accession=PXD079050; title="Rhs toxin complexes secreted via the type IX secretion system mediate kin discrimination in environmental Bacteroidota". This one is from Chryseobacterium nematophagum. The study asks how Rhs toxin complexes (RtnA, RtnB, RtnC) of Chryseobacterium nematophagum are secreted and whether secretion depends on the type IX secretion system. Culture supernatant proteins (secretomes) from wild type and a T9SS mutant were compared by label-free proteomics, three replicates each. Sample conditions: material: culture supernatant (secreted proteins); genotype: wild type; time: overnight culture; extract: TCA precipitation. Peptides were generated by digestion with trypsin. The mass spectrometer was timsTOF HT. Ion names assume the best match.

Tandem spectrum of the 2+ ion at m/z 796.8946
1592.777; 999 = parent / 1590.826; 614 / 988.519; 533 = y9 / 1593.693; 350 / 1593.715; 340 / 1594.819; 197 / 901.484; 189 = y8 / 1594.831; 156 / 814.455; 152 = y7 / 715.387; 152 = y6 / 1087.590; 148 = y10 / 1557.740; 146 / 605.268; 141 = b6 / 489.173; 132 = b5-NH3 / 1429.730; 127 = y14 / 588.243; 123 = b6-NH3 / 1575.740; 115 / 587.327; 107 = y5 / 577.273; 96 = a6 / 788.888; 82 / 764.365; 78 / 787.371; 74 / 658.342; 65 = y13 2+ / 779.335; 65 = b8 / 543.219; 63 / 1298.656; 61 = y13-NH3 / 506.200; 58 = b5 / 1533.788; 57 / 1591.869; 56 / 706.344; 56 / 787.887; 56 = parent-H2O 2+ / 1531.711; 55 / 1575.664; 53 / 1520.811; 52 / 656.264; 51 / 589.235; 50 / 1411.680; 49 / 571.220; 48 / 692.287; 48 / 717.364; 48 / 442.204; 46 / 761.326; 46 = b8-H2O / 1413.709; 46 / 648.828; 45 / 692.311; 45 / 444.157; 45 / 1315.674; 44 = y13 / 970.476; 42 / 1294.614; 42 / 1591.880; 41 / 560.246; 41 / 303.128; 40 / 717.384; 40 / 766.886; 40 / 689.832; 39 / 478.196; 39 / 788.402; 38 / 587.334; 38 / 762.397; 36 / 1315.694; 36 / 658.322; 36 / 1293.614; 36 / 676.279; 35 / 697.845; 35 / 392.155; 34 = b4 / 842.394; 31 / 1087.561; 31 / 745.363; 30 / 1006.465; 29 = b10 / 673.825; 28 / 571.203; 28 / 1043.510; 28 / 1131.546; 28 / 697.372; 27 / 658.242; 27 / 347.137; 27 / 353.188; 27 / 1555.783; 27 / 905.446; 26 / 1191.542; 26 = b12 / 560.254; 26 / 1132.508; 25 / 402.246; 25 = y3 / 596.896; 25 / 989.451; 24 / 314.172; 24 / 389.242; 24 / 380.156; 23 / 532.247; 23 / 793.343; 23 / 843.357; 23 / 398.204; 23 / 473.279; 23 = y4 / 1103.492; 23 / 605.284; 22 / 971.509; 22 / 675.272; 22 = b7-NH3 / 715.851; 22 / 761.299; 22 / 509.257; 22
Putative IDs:
#1 YNGGNVSSVQNALNR (prob. 99%)
Elemental formula: C65H105N23O24
Precursor error: +2.7 ppm
From protein: Imidazole glycerol phosphate synthase subunit HisH (hisH, A0A3M7LBF8)
Residues: 7-21
Taxon: Chryseobacterium nematophagum
Residues whose order the peaks leave open: L13-R15